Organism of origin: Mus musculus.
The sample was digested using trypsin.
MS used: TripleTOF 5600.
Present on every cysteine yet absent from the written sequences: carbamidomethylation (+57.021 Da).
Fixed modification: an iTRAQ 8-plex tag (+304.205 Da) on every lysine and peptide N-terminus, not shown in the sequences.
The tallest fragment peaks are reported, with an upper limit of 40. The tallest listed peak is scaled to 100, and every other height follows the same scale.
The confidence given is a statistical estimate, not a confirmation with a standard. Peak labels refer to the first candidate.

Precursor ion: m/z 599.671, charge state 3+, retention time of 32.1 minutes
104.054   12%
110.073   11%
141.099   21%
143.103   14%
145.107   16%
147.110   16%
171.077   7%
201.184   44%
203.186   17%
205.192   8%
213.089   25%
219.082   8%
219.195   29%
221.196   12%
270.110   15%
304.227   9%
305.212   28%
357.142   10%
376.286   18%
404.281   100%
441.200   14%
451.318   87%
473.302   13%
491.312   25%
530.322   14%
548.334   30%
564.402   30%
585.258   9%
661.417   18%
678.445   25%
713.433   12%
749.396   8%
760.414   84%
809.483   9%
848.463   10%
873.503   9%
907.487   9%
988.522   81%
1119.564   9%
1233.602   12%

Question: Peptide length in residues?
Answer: Residue count: 11.

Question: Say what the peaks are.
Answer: y(1) = 451.318; y(2) = 564.402; y(3) = 678.445; y(4) = 809.483; b(1) = 404.281; b(2) = 491.312; b(3) = 548.334; b(5) = 760.414; b(6) = 873.503; b(7) = 988.522; b(8) = 1119.564; b(9) = 1233.602; y(3)-NH3 = 661.417; y(5)-NH3 = 907.487; b(2)-H2O = 473.302; b(3)-H2O = 530.322; a(1) = 376.286; int PD = 213.089; int GPD = 270.110; int SGPD = 357.142; int PDLD = 441.200; imm(M) = 104.054; intact tag = 305.212

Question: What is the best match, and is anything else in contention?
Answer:
  VSGPDLDMNLK, 99%